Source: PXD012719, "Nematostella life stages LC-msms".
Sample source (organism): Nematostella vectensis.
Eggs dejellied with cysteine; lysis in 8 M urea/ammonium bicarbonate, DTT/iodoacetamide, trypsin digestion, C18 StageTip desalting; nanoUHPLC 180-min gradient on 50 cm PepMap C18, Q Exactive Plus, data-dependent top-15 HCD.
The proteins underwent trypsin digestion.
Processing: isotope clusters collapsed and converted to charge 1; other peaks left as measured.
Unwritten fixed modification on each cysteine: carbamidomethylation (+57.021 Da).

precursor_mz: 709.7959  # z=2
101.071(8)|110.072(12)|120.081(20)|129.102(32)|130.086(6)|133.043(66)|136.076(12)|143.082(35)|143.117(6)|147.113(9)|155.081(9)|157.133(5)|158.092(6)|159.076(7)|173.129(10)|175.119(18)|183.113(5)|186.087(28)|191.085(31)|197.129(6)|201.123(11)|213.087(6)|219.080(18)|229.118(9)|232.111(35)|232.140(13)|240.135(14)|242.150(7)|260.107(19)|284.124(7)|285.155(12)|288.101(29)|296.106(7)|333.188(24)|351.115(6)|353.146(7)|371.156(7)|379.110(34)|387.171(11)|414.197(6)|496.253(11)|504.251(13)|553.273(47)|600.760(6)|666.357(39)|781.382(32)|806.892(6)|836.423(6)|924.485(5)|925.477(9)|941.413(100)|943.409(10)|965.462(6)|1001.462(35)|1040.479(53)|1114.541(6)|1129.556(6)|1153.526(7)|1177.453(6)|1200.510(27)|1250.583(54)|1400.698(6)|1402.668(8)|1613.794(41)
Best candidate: SMCVCDLGYTGR (prob. 0.99)
Modified residues: only the fixed ones
Chemical formula: C56H91N17O20S3
Monoisotopic mass: 1417.5788 Da
Explained intensity: 54%
Peak identities:
m/z 175.12: y1
m/z 232.14: y2
m/z 333.19: y3
m/z 496.25: y4
m/z 553.27: y5
m/z 666.36: y6
m/z 781.38: y7
m/z 941.41: y8
m/z 1040.48: y9
m/z 1200.51: y10
m/z 600.76: y10²⁺
m/z 219.08: b2
m/z 379.11: b3
m/z 158.09: y1-NH3
m/z 191.09: a2
m/z 351.12: a3
m/z 159.08: internal TG
m/z 201.12: internal DL-CO
m/z 229.12: internal DL
m/z 232.11: internal CV-CO
m/z 260.11: internal CV
m/z 133.04: imm C(cam)
m/z 136.08: imm Y